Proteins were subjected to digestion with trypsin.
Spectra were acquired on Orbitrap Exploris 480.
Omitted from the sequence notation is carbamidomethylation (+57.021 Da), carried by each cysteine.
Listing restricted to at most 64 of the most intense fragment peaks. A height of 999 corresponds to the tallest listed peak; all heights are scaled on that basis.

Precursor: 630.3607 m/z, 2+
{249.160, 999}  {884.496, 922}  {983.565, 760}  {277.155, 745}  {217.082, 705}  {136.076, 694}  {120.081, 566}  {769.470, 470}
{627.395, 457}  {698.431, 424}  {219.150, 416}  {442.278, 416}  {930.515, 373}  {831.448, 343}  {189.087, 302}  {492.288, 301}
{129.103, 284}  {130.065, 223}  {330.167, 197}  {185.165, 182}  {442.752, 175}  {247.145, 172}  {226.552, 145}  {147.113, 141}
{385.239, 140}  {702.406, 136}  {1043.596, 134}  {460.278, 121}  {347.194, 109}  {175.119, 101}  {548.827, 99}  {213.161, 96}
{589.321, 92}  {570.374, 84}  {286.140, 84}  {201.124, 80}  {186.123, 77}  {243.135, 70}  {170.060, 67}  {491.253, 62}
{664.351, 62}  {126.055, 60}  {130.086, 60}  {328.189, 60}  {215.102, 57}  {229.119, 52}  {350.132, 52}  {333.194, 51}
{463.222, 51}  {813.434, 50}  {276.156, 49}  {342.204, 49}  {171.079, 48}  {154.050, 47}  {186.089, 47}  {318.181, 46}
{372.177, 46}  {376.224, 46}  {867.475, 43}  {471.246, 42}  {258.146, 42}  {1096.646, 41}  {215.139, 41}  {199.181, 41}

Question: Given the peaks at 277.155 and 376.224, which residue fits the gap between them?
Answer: Gap: 99.069 | Match: valine (V) | Residue mass: 99.068

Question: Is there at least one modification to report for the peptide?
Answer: Nope.

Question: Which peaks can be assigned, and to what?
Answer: immonium Y at 136.076; y1+ at 175.119; internal-LV-CO at 185.165; internal-GK at 186.123; internal-LV at 213.161; internal-VD at 215.102; a2+ at 249.160; b2+ at 277.155; internal-VDA at 286.140; internal-LVD at 328.189; b3+ at 376.224; y8++ at 385.239; y4+ at 442.278; y9++ at 442.752; b4+ at 491.253; y10++ at 492.288; y11++ at 548.827; y5+ at 570.374; y6+ at 627.395; y7+ at 698.431; y8+ at 769.470; y9-NH3+ at 867.475; y9+ at 884.496; y10+ at 983.565; y11+ at 1096.646

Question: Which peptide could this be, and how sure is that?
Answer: YLVDAAGKPLGR [firm]

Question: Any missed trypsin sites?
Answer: It has none.